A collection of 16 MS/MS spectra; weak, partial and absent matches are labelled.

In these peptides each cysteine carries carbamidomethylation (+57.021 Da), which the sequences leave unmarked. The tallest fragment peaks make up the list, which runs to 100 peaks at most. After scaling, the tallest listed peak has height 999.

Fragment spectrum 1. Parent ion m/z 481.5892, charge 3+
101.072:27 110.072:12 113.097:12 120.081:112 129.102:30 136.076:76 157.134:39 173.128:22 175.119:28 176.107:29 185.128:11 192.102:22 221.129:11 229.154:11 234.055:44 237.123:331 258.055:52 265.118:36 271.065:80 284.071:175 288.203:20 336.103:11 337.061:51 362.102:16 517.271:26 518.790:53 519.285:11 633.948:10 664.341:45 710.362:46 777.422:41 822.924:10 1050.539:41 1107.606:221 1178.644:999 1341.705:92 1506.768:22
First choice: TYAAGRIPGSFFR
Probability correct: 99%
Share of listed intensity explained: 69%
Source protein: Polyribonucleotide nucleotidyltransferase (pnp, Q8X9M3)
Peak annotations:
  1178.644 y11+
  237.123 a2+
  1107.606 y10+
  120.081 imm F
  1341.705 y12+
  136.076 imm Y
  518.790 y9++
  710.362 y6+
  265.118 b2+
  175.119 y1+

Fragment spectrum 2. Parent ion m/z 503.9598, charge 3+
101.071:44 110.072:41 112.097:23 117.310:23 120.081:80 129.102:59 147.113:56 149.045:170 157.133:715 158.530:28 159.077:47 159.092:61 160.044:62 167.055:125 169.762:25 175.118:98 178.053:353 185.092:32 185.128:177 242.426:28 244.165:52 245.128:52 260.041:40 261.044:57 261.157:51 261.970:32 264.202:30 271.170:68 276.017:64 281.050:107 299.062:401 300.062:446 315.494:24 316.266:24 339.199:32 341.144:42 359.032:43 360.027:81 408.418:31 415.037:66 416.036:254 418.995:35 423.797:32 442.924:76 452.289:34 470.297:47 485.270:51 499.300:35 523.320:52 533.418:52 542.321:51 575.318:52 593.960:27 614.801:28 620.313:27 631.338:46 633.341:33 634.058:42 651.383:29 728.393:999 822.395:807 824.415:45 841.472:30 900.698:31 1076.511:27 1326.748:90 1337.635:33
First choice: LAATIAQLPDQIGAK
Probability correct: 99%
Share of listed intensity explained: 34%
Source protein: Ribose import binding protein RbsB (rbsB, P02925)
Peak annotations:
  728.393 y7+
  157.133 a2+
  185.128 b2+
  129.102 y1-H2O+
  147.113 y1+
  523.320 b6-H2O+
  485.270 y9++
  470.297 b5+
  631.338 y6+
  101.071 imm Q
  341.144 int. PDQ
  452.289 b5-H2O+
  339.199 b4-H2O+
  841.472 y8+
  651.383 b7-H2O+

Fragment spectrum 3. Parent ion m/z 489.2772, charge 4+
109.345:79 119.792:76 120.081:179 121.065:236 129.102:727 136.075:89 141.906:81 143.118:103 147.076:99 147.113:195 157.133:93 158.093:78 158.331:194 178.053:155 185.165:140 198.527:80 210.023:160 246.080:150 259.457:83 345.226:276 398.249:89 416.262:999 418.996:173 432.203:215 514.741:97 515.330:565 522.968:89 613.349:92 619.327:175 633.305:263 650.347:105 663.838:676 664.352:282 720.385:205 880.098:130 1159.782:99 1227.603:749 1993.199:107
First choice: KAPAEPQRYDAVLVAIGR
Probability correct: 90%
Share of listed intensity explained: 44%
Source protein: Dihydrolipoyl dehydrogenase (lpdA, P0A9P2)
Peak annotations:
  416.262 y4+
  1227.603 b11+
  663.838 b12++
  515.330 y5+
  345.226 y3+
  720.385 b13++
  398.249 y4-H2O+
  136.075 imm Y
  158.093 y1-NH3+

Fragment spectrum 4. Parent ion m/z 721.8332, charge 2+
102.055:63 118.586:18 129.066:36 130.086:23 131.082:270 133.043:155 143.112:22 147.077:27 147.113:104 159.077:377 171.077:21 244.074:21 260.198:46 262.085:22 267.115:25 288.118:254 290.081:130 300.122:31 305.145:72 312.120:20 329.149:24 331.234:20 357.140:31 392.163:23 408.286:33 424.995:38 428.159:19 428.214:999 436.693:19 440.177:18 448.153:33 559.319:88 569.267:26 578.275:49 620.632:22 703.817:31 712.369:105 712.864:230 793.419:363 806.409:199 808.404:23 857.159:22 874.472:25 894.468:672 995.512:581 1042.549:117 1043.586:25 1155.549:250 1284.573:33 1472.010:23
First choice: SAECTTAYNNALK
Probability correct: 99%
Share of listed intensity explained: 61%
Source protein: UPF0441 protein YgiB (ygiB, Q8XBP4)
Peak annotations:
  894.468 y8+
  995.512 y9+
  159.077 b2+
  793.419 y7+
  131.082 a2+
  288.118 b3+
  1155.549 y10+
  133.043 imm C(cam)
  290.081 int. EC
  147.113 y1+
  559.319 y5+
  102.055 imm E
  578.275 y10++
  260.198 y2+
  448.153 b4+
  1284.573 y11+
  569.267 y10-H2O++
  130.086 y1-NH3+
  262.085 int. CT
  244.074 int. CT-H2O
  331.234 y3+

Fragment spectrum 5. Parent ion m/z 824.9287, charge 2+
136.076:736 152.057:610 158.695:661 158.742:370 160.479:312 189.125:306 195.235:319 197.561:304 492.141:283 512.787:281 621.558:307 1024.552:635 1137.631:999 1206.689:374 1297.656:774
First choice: AARQAGLGGEIICYVA
Probability correct: 90%
Share of listed intensity explained: 51%
Source protein: Small ribosomal subunit protein uS8 (rpsH, P0A7W9)
Peak annotations:
  1137.631 b12+
  1297.656 b13+
  136.076 imm Y
  1024.552 b11+
  189.125 y2+
  512.787 b11++

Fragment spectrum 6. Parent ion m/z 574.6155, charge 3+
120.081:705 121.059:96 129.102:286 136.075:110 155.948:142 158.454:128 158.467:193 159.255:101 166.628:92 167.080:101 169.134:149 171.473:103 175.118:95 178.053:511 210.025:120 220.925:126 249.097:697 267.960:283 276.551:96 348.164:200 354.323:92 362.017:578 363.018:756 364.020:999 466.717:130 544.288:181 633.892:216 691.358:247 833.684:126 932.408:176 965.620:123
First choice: (pyro)-QHVPVFVTDEM(ox)VGHK
Probability correct: 90%
Share of listed intensity explained: 33%
Source protein: Small ribosomal subunit protein uS19 (rpsS, P0A7U5)
Peak annotations:
  120.081 imm F
  249.097 b2+
  129.102 y1-H2O+
  691.358 b6+
  348.164 b3+
  544.288 b5+
  932.408 y8+
  466.717 y8++

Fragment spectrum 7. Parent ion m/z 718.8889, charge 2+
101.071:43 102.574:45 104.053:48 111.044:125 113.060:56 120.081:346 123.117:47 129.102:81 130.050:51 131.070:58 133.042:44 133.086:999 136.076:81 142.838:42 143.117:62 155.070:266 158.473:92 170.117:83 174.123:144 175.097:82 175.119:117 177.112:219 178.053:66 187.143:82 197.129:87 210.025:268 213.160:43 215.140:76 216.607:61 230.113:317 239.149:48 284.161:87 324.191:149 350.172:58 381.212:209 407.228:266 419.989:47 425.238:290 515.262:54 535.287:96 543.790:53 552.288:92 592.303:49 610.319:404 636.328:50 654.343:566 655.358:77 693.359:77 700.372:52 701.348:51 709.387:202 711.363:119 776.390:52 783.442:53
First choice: KAPQTVSARHDAR
Probability correct: 60%
Peak annotations:
  654.343 y5+
  610.319 y11-H2O++
  175.119 y1+
  783.442 b8+
  636.328 y5-H2O+
  101.071 imm Q

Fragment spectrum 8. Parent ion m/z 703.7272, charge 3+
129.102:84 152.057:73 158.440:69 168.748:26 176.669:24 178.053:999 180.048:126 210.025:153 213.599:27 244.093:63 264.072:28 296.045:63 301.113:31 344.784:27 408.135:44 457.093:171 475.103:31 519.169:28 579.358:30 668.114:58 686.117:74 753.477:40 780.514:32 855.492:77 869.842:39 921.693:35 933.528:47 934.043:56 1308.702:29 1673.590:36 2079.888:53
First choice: DQGVVVNNVKTGTPAAQIGLK
Probability correct: 60%
Peak annotations:
  129.102 y1-H2O+
  855.492 y17++
  244.093 b2+
  933.528 y19++
  301.113 b3+

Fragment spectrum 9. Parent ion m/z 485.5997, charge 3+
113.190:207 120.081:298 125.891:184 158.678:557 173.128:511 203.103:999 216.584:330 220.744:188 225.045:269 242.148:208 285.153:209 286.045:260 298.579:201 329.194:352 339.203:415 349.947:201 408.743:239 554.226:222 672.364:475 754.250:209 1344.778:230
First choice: TEPLQITTELPGR
Probability correct: 60%
Peak annotations:
  203.103 a2+
  672.364 y6+
  339.203 int. PLQ
  329.194 y3+

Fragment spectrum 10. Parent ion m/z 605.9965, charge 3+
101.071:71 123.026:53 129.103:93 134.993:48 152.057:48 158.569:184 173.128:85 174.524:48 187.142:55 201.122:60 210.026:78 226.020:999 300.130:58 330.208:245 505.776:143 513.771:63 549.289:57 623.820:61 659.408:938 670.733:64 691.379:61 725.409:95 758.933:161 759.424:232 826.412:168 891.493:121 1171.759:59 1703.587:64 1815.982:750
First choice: NGQAANKAAVTMPSSKLK
Probability correct: 90%
Share of listed intensity explained: 52%
Source protein: Small ribosomal subunit protein uS8 (rpsH, P0A7W9)
Peak annotations:
  659.408 y6+
  1815.982 parent+
  330.208 y6++
  826.412 b9+
  758.933 y15++
  891.493 y8+
  129.103 y1-H2O+
  101.071 imm Q
  513.771 b11++
  300.130 b3+

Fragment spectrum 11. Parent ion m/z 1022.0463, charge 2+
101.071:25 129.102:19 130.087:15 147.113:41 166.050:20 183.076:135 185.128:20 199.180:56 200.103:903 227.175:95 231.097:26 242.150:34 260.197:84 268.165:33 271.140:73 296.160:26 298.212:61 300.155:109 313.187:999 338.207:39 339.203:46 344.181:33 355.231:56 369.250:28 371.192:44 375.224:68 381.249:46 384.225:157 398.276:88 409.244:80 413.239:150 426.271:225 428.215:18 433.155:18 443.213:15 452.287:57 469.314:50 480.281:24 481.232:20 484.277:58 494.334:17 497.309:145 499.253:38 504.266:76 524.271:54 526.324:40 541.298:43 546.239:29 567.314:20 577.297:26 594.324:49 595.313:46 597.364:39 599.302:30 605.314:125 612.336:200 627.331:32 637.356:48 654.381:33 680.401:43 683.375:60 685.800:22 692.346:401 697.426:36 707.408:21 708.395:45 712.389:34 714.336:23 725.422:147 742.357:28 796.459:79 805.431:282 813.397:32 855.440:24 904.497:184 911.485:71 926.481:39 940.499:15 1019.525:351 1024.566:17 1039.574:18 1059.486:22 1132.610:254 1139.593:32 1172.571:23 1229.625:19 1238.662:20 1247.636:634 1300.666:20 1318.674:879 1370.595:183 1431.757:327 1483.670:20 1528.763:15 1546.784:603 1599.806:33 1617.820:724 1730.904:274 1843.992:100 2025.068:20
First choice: AQLLADLADLDVLSTEDLK
Probability correct: 99%
Share of listed intensity explained: 85%
Source protein: Acetyl-coenzyme A carboxylase carboxyl transferase subunit alpha (accA, P0ABD6)
Peak annotations:
  313.187 b3+
  200.103 b2+
  1318.674 y12+
  1617.820 y15+
  1247.636 y11+
  1546.784 y14+
  692.346 y6+
  1019.525 y9+
  1431.757 y13+
  805.431 y7+
  1730.904 y16+
  1132.610 y10+
  426.271 b4+
  612.336 b6+
  904.497 y8+
  413.239 int. LLAD
  725.422 b7+
  497.309 b5+
  183.076 b2-NH3+
  605.314 y5+
  300.155 int. LAD
  1843.992 y17+
  227.175 int. LL
  398.276 a4+
  260.197 y2+
  409.244 b4-NH3+
  796.459 b8+
  504.266 y4+
  911.485 b9+
  375.224 y3+
  298.212 int. LLA
  199.180 int. LL-CO
  355.231 int. QLL
  469.314 a5+
  594.324 b6-H2O+
  595.313 b6-NH3+
  708.395 b7-NH3+
  371.192 int. ADLA
  147.113 y1+
  697.426 a7+
  242.150 int. QL
  1599.806 y15-H2O+
  1139.593 b11+
  231.097 int. TE
  296.160 b3-NH3+
  101.071 imm Q
  480.281 b5-NH3+
  707.408 b7-H2O+
  1238.662 b12+
  1300.666 y12-H2O+
  185.128 int. LA
  1229.625 y11-H2O+
  129.102 y1-H2O+
  433.155 int. STED
  1024.566 b10+
  443.213 int. DLDV
  1528.763 y14-H2O+
  130.087 y1-NH3+

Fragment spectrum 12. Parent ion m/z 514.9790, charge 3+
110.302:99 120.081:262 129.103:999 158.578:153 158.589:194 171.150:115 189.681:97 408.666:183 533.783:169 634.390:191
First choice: KKIPLGTTDITLSR
Probability correct: 60%
Peak annotations:
  129.103 b2++

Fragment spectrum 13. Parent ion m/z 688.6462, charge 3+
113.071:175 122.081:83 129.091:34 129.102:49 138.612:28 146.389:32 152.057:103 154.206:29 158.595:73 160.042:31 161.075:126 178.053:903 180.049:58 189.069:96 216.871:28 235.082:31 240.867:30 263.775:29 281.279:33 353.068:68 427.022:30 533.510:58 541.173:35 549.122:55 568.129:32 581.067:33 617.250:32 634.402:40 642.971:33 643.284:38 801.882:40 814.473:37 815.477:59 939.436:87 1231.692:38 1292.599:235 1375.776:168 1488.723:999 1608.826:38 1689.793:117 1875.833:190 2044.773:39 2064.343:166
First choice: GMGESNPVTGNTCDNVKQR
Probability correct: 90%
Share of listed intensity explained: 39%
Source protein: Outer membrane protein A (ompA, P0A911)
Peak annotations:
  1488.723 y13+
  1292.599 y11+
  1875.833 y17+
  161.075 a2+
  1689.793 y15+
  189.069 b2+
  801.882 y14++

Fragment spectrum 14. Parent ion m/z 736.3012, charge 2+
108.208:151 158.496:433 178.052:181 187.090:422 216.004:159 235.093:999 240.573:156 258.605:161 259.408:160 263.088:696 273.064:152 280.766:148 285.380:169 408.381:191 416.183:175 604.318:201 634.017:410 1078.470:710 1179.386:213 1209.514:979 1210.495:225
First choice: MMMDSSNQQSNAK
Probability correct: 60%
Peak annotations:
  235.093 a2+
  1209.514 y11+
  1078.470 y10+
  263.088 b2+

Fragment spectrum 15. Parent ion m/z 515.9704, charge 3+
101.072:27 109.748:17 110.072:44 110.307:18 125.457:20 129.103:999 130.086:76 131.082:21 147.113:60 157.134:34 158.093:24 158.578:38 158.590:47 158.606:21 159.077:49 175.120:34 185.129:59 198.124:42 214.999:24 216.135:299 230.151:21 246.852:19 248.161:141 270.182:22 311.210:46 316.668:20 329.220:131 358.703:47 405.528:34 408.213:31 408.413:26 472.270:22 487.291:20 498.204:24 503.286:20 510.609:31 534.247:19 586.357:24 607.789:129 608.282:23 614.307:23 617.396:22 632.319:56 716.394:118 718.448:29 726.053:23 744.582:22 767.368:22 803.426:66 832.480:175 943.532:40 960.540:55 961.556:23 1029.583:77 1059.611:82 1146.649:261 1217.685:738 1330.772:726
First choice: SKIASVQNTQKITK
Probability correct: 99%
Share of listed intensity explained: 74%
Source protein: ATP synthase gamma chain (atpG, P0ABA8)
Peak annotations:
  129.103 y1-H2O+
  1217.685 y11+
  1330.772 y12+
  216.135 b2+
  1146.649 y10+
  248.161 y2+
  329.220 b3+
  1059.611 y9+
  130.086 y1-NH3+
  147.113 y1+
  185.129 int. IA
  960.540 y8+
  159.077 int. AS
  311.210 b3-H2O+
  198.124 b2-H2O+
  157.134 int. IA-CO
  718.448 y6+
  101.072 imm Q
  586.357 b6+
  617.396 y5+
  230.151 y2-H2O+
  131.082 int. AS-CO
  487.291 b5+

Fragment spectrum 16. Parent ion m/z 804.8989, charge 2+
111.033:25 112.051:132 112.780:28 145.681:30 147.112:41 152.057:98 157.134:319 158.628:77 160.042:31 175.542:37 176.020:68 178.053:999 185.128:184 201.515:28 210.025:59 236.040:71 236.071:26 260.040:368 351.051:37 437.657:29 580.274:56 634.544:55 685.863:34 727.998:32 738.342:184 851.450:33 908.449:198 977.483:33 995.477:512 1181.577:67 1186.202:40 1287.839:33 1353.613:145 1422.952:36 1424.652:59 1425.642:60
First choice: AIAGDSVSGLGTGGMSTK
Probability correct: 90%
Share of listed intensity explained: 41%
Source protein: Glutamate 5-kinase (proB, P0A7B7)
Peak annotations:
  995.477 y11+
  157.134 a2+
  908.449 y10+
  738.342 y8+
  185.128 b2+
  1353.613 y15+
  1181.577 y13+
  1424.652 y16+
  580.274 y6+
  147.112 y1+

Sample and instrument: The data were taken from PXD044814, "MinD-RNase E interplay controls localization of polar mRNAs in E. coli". The sample derives from Escherichia coli. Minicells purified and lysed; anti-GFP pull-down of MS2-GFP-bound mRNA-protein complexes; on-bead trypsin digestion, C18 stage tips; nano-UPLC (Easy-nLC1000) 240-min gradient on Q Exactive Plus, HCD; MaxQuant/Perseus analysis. The protein sample was treated with trypsin for digestion. Mass spectrometer: Q Exactive Plus. Charge deconvolution was applied to those fragments whose charge was readable.